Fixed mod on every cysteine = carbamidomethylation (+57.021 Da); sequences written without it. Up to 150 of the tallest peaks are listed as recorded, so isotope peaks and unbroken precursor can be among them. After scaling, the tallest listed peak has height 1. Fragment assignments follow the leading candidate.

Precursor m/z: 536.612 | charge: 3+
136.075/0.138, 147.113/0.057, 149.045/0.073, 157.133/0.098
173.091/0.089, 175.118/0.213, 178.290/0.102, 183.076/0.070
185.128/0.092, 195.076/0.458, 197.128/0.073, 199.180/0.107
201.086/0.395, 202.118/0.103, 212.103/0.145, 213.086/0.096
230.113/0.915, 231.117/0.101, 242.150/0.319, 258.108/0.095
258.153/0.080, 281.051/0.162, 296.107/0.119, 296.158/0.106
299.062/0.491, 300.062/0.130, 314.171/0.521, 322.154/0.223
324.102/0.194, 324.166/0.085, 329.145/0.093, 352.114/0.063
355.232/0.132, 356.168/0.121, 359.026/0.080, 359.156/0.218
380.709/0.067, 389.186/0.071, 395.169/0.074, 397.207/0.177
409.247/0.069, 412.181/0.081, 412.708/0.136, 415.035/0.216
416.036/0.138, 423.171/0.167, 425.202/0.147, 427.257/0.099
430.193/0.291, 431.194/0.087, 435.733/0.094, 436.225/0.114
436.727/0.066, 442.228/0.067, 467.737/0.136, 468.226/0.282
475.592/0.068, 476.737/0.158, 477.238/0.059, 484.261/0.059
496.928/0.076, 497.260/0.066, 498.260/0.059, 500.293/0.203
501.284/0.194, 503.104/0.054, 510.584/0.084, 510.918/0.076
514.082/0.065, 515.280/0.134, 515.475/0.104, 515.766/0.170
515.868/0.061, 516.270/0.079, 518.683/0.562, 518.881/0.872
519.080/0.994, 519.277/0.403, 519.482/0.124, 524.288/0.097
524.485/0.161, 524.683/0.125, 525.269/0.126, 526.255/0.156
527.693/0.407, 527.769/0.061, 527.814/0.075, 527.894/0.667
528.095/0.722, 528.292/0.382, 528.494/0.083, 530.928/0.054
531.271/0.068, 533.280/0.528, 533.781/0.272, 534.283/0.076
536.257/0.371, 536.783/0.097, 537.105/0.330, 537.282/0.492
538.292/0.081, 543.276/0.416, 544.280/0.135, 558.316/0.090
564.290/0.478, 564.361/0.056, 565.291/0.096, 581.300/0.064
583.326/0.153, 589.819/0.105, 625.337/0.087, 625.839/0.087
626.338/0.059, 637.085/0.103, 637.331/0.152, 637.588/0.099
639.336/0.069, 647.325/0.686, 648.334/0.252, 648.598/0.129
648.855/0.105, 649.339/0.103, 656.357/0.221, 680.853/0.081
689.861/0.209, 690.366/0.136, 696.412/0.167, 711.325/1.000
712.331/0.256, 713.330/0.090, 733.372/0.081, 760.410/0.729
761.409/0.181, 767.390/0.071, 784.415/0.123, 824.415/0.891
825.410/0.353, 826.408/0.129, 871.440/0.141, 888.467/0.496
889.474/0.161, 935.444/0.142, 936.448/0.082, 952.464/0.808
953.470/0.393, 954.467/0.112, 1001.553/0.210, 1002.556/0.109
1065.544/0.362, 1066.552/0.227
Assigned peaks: y4 = 711.325, b2 = 230.113, y5 = 824.415, y6 = 952.464, y5-CH4SO = 760.410, y4-CH4SO = 647.325, y7²⁺ = 533.280, internal-EAI = 314.171, y6-CH4SO = 888.467, y3 = 564.290, b5 = 543.276, y6 M+1 = 953.470, y7 = 1065.544, b4 = 430.193, y6-NH3²⁺ = 468.226, y7²⁺ M+1 = 533.781, y4 M+1 = 712.331, y4-CH4SO M+1 = 648.334, y7 M+1 = 1066.552, y2 = 322.154, b6 = 656.357, b3 = 359.156, y1 = 175.118, y7-CH4SO = 1001.553, y10²⁺ = 689.861, y3-CH4SO = 500.293, y5-CH4SO M+1 = 761.409, y6-CH4SO M+1 = 889.474, y6²⁺ = 476.737, b5-NH3 = 526.255, b2-H2O = 212.103, y6-NH3 = 935.444, y5²⁺ = 412.708, y10²⁺ M+1 = 690.366, b5 M+1 = 544.280, a5 = 515.280, internal-IIQ = 355.232, b5-H2O = 525.269, b7 = 784.415, y4²⁺ = 356.168, y6 M+2 = 954.467, y7-CH4SO M+1 = 1002.556, internal-EAI-H2O = 296.158, y8²⁺ = 589.819, a2 = 202.118, y4-CH4SO M+2 = 649.339, b2 M+1 = 231.117, internal-EAII = 427.257, b2-NH3 = 213.086, y3 M+1 = 565.291, internal-QEA = 329.145, y4 M+2 = 713.330, y9²⁺ = 625.337, y9²⁺ M+1 = 625.839, b4 M+1 = 431.194, y4-CH4SO²⁺ = 324.166, y6-NH3 M+1 = 936.448, y10-H2O²⁺ = 680.853, b4-H2O = 412.181, y2-CH4SO = 258.153, y7²⁺ M+2 = 534.283, internal-QIM[Oxidation] = 389.186, b7-NH3 = 767.390, b6-NH3 = 639.336, internal-QEAI = 442.228, y5-CH4SO²⁺ = 380.709, y8-NH3²⁺ = 581.300, y9²⁺ M+2 = 626.338, y6²⁺ M+1 = 477.238, precursor-NH3³⁺ = 530.928
Top hit: TQEAIIQIM[Oxidation]K[GG]M[Oxidation]R, probability 0.99
Mods: oxidation on M9, a diglycine remnant of ubiquitin on K10 and oxidation on M11
Elemental formula: C66H118N20O22S2
Share of listed intensity explained: 51%
Organism: Mus musculus
Measured neutral mass: 1606.814 Da
Residues whose order the peaks leave open: T1-Q2

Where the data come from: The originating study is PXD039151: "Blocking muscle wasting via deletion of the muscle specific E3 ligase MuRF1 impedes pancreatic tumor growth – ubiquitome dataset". The sample was obtained from Mus musculus. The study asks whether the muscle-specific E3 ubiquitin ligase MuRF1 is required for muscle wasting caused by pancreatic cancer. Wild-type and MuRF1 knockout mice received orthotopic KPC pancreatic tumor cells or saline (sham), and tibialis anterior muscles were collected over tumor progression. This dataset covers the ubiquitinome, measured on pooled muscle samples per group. Recorded for this sample: material: tibialis anterior muscle (pooled); extract: diGly (K-ε-GG) ubiquitin remnant peptide enrichment. Digestion of the proteins employed trypsin. The instrument in this experiment was Orbitrap Fusion Lumos; ions were fragmented by HCD.